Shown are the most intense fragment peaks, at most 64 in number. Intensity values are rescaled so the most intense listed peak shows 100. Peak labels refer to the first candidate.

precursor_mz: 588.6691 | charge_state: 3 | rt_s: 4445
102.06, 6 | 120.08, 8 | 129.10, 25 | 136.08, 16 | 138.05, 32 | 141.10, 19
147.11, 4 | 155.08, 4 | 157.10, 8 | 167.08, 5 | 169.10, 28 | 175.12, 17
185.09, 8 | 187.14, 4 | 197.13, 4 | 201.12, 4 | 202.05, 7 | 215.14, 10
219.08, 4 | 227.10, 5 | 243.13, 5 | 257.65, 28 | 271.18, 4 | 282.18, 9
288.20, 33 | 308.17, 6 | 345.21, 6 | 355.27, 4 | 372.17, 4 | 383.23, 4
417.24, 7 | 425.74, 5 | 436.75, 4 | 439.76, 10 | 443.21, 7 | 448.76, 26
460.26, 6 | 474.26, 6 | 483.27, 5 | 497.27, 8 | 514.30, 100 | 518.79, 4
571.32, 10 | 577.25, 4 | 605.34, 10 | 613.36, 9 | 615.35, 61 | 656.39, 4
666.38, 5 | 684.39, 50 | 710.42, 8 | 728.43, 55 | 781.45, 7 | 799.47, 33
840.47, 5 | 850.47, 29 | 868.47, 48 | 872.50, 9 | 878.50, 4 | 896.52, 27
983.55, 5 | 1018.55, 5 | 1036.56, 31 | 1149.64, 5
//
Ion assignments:
y4: 514.30
y5: 615.35
y6: 728.43
b6: 684.39
b8: 868.47
y7: 799.47
y2: 288.20
b10: 1036.56
b8-H2O: 850.47
int AP: 169.10
y4++: 257.65
y8: 896.52
y8++: 448.76
int AP-CO: 141.10
y1: 175.12
y8-H2O++: 439.76
int LT: 215.14
b5: 613.36
int PAL: 282.18
y6-H2O: 710.42
int PS-CO: 157.10
int PS: 185.09
y4-NH3: 497.27
y3: 417.24
b7: 781.45
int LEEA: 443.21
y5++: 308.17
b9-H2O++: 474.26
imm. E: 102.06
int LE: 243.13
y9: 983.55
int PS-H2O: 167.08
b8-H2O++: 425.74
b11: 1149.64
int PE: 227.10
b6-H2O: 666.38
b10-H2O: 1018.55
b9++: 483.27
a8: 840.47
b10++: 518.79
int PALT: 383.23
y8-H2O: 878.50
int LEE: 372.17
int LT-CO: 187.14
b3: 355.27
y2-NH3: 271.18
int LT-H2O: 197.13
Suggested sequence: KLLEEAPSPALTPELR (0.99)
Mods: none
Theoretical neutral mass: 1762.9829 Da
Precursor error: +1.5 ppm
Share of listed intensity explained: 83%
Backbone bonds with an ion: 12 of 15
From protein: Biotin carboxylase (AXG93_669s1170, A0A176W9Z8)
Precursor neutral mass: 1762.985 Da
Peptide ends: one end was not made by the enzyme

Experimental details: Origin (species): Marchantia polymorpha. Recorded for this sample: run type: fraction series; material: thallus with rhizoids; pooled conditions: Tak-1, Tak-2, Mpfer-1, Mpmri-1; extract: strong cation exchange fractionation; fraction: SCX fraction 8. Protease used: trypsin. These are HCD spectra acquired on Q Exactive Plus.